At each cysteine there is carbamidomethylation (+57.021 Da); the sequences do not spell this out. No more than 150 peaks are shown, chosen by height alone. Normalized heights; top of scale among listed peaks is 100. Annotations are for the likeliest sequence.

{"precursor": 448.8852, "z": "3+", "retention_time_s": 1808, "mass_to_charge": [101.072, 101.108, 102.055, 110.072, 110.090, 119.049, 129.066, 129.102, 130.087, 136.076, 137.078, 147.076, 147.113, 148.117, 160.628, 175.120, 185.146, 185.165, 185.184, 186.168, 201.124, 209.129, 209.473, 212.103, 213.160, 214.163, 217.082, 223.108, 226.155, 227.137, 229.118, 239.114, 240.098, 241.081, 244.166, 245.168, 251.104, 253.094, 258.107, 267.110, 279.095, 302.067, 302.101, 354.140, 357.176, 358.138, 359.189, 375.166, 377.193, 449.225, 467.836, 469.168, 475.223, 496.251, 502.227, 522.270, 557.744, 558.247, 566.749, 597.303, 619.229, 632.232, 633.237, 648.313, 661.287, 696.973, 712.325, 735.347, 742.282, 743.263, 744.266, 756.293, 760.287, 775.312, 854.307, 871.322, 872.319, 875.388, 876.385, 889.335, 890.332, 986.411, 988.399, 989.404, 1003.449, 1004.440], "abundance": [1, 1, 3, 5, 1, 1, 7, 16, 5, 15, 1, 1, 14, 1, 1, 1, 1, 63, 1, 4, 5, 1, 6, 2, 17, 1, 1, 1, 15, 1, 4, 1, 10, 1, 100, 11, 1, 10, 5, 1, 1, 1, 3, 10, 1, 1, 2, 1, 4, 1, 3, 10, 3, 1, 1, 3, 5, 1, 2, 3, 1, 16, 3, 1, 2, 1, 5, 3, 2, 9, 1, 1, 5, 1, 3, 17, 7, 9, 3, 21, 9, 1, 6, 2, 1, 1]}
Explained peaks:
y1 +K: 147.113
y2 +P: 244.166
y3 +D: 359.189
y4 +H: 496.251
y5 +T: 597.303
y6 +D: 712.325
y7 +Y: 875.388
y8 +Q: 1003.449
y8²⁺: 502.227
y9²⁺ +E: 566.749
b2 +LV: 213.160
y1-H2O: 129.102
y1-NH3: 130.087
y2-H2O: 226.155
y2-NH3: 227.137
y9-H2O²⁺: 557.744
a2: 185.165
internal VE-CO: 201.124
internal DT: 217.082
internal VE: 229.118
internal TH: 239.114
internal EQ-H2O: 240.098
internal YD-CO: 251.104
internal HD: 253.094
internal EQ: 258.107
internal YD: 279.095
internal DTH: 354.140
internal VEQ: 357.176
internal DTHD: 469.168
Q immonium: 101.072
K immonium: 101.108
E immonium: 102.055
H immonium: 110.072
Y immonium: 136.076
Y immonium+i: 137.078
y1+i: 148.117
a2+i: 186.168
b2+i: 214.163
y2+i: 245.168
y9-H2O²⁺+i: 558.247
y7+i: 876.385
Proposed peptide: LVEQYDTHDPK (0.99)
PTMs: none
Elemental formula: C59H89N15O21
Precursor error: -1.5 ppm
Backbone bonds with an ion: 9 of 10
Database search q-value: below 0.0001
Neutral mass: 1343.634 Da

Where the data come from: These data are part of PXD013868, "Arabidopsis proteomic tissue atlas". The sample is from Arabidopsis thaliana. The proteins underwent trypsin digestion. MS/MS on Q Exactive HF, fragmentation by HCD.